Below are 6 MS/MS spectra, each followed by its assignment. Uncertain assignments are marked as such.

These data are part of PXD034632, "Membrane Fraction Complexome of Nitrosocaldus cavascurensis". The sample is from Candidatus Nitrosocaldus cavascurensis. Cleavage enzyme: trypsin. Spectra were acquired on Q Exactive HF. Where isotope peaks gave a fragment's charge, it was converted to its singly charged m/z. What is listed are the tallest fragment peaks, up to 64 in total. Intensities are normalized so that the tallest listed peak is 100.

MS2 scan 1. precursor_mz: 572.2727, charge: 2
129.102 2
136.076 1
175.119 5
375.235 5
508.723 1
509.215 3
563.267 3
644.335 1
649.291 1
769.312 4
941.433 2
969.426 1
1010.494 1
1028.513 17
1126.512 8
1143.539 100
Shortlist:
- DAYKPGDSIR with a sodium ion in place of a proton (+21.982 Da); the site is not settled (tentative, 40%)
Explained peaks:
  175.12 y1+
  375.24 y3+
  644.34 y6+
  769.31 b7+
  969.43 b9+
  941.43 a9+
  563.27 precursor-H2O++
  1143.54 precursor+
  136.08 imm Y

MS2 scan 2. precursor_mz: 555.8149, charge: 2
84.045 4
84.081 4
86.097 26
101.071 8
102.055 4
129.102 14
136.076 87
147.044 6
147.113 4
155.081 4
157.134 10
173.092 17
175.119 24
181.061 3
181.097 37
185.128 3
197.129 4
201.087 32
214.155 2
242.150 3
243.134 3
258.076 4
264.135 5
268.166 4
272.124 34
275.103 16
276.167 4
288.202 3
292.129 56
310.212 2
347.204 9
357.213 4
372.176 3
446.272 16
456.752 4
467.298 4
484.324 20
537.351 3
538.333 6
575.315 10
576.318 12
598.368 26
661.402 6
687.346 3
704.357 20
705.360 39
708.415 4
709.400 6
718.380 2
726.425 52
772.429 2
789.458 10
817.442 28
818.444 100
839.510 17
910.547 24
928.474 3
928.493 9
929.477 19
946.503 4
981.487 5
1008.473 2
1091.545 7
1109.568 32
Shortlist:
- AEAIQNPVIR (confident, 99%)
PTMs: none
Chemical formula: C48H83N15O15
Intensity explained: 32%
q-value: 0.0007
From protein: Putative membrane protein (NCAV_0243, A0A2K5AP76)
Explained peaks:
  175.12 y1+
  288.20 y2+
  484.32 y4+
  598.37 y5+
  726.43 y6+
  839.51 y7+
  910.55 y8+
  201.09 b2+
  272.12 b3+
  467.30 y4-NH3+
  709.40 y6-NH3+
  173.09 a2+
  310.21 int PVI
  84.05 imm E-H2O
  86.10 imm L/I
  101.07 imm Q
  102.06 imm E

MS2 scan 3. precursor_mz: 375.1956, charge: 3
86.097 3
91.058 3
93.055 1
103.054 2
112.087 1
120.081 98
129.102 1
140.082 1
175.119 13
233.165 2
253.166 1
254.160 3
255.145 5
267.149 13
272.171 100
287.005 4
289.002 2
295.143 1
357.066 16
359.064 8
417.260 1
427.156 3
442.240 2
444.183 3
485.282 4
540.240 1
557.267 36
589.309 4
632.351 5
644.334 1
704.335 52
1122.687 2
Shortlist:
- FFIRGDDPR picked at isotope +1 (tentative, 45%)
Explained peaks:
  175.12 y1+
  272.17 y2+
  295.14 b2+
  254.16 y2-H2O+
  255.15 y2-NH3+
  267.15 a2+
  417.26 int FIR
  442.24 int IRGD
  444.18 int RGDD
  86.10 imm L/I
  112.09 imm R-NH3
  120.08 imm F

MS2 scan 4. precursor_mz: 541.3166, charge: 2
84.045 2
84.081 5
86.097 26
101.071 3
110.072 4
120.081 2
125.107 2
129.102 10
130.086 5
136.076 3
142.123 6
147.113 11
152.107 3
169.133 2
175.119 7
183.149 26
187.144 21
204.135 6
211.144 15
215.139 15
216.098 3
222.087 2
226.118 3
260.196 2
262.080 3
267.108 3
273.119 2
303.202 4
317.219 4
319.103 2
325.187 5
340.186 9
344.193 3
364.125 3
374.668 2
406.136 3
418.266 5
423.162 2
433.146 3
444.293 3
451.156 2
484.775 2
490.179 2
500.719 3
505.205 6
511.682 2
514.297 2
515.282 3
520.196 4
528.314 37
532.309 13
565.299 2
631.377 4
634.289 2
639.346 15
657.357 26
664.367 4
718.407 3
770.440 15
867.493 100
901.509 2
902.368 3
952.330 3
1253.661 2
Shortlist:
- LTPIEPQVGK (confident, 99%)
PTMs: none
Chemical formula: C49H84N12O15
Intensity explained: 76%
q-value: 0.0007
From protein: Ammonia monooxygenase subunit A (amoA, A0A2I7UGI1)
Explained peaks:
  147.11 y1+
  204.14 y2+
  303.20 y3+
  528.31 y5+
  657.36 y6+
  770.44 y7+
  867.49 y8+
  484.78 y9++
  215.14 b2+
  129.10 y1-H2O+
  130.09 y1-NH3+
  639.35 y6-H2O+
  187.14 a2+
  532.31 precursor-H2O++
  183.15 int PI-CO
  211.14 int PI
  226.12 int PQ
  325.19 int PQV
  340.19 int PIE
  565.30 int PIEPQ
  664.37 int PIEPQV
  84.05 imm E-H2O
  84.08 imm K-NH3
  86.10 imm L/I
  101.07 imm Q

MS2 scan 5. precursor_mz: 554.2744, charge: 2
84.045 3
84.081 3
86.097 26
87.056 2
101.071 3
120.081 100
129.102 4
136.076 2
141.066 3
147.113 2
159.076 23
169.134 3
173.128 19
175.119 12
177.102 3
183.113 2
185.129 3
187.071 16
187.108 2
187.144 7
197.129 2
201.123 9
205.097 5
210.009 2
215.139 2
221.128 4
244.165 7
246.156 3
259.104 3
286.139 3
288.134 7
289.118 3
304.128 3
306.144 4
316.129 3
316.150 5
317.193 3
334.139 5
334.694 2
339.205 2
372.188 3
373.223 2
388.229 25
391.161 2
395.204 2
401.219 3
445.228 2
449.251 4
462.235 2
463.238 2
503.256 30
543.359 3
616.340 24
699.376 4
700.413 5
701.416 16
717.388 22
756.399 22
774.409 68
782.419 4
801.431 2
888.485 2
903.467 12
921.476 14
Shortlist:
- DAFGTLDAAAR (confident, 99%)
PTMs: none
Chemical formula: C47H74N14O17
Intensity explained: 74%
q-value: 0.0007
From protein: Putative Surface associated S-layer protein (NCAV_0187, A0A2K5AP30)
Explained peaks:
  175.12 y1+
  246.16 y2+
  317.19 y3+
  388.23 y4+
  503.26 y5+
  616.34 y6+
  717.39 y7+
  774.41 y8+
  921.48 y9+
  187.07 b2+
  334.14 b3+
  391.16 b4+
  699.38 y7-H2O+
  756.40 y8-H2O+
  903.47 y9-H2O+
  316.13 b3-H2O+
  159.08 a2+
  306.14 a3+
  177.10 int FG-CO
  187.14 int TL-CO
  197.13 int TL-H2O
  205.10 int FG
  215.14 int TL
  86.10 imm L/I
  120.08 imm F

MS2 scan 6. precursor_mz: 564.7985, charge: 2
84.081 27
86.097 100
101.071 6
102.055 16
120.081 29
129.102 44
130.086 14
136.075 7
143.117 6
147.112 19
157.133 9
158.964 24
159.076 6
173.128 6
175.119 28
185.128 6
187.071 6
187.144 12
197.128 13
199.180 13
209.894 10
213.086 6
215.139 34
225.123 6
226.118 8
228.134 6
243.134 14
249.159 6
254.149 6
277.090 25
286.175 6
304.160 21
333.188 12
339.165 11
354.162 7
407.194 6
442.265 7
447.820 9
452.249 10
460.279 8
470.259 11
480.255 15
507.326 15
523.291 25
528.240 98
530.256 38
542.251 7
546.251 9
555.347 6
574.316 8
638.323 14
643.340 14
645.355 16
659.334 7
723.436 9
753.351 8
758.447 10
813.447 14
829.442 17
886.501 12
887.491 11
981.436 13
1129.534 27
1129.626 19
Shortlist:
- EGIGLLP(ox)EER (tentative, 55%)
Explained peaks:
  175.12 y1+
  304.16 y2+
  546.25 y4+
  659.33 y5+
  829.44 y7+
  187.07 b2+
  470.26 b5+
  528.24 y4-H2O+
  339.17 b4-H2O+
  452.25 b5-H2O+
  102.06 a1+
  159.08 a2+
  442.27 a5+
  228.13 int GIG
  86.10 imm L/I